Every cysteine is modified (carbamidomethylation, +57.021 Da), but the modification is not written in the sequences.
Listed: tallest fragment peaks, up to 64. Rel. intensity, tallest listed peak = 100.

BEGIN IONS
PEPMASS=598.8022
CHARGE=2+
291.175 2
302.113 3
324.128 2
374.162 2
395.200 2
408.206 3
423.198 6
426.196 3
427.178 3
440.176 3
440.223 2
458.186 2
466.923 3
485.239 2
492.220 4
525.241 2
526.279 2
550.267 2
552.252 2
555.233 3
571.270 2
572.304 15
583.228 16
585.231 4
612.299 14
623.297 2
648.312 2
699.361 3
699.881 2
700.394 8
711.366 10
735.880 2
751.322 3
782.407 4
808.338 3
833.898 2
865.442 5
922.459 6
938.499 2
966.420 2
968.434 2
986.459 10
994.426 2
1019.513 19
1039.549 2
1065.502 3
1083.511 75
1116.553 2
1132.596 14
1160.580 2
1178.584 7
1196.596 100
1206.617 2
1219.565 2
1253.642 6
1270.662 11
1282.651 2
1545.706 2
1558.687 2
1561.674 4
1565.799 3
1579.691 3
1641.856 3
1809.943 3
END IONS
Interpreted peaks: 408.206 -> y4; 612.299 -> y6; 711.366 -> y7; 782.407 -> y8; 865.442 -> y9-CH4SO; 922.459 -> y10-CH4SO; 986.459 -> y10; 1019.513 -> y11-CH4SO; 1065.502 -> y11-H2O; 1083.511 -> y11; 1196.596 -> parent
Sequences that fit:
- LPGM[Oxidation]AVGFSSSK - very high
Error: -0.7 ppm
Matched intensity: 57%
Bond coverage: 6 of 11
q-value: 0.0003
Precursor neutral mass: 1195.590 Da
Peptide ends: one end was not made by the enzyme
Residues whose order the peaks leave open: G3-M4, G7-F8, S9-K12

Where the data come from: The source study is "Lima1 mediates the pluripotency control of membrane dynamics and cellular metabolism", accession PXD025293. Taxonomy: Mus musculus. Sample conditions: treatment: proximity-dependent biotinylation of Lima1 interactors; extract: anti-biotin antibody enrichment of biotinylated peptides. Proteolytic enzyme: trypsin. Source instrument: timsTOF Pro. These are deconvoluted peaks, so an ion of higher charge, the precursor included, can appear at its 1+ m/z.